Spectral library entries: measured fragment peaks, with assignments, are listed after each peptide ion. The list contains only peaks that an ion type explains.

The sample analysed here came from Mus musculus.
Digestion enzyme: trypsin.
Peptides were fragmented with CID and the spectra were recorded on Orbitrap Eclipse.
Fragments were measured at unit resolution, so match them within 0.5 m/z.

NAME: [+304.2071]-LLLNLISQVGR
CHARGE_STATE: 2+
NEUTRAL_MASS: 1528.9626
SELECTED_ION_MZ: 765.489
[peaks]
418.3 <0.243> b1
503.2 <0.167> a2
531.5 <0.250> b2
644.4 <0.227> b3
754.5 <0.279> y7-H2O
756.7 <1.000> p-H2O²⁺
758.6 <0.217> b4
772.4 <0.141> y7
871.5 <0.174> b5
886.5 <0.425> y8
984.5 <0.263> b6
999.4 <0.444> y9
1112.7 <0.606> y10
1181.8 <0.175> b8-H2O
How sure: 99%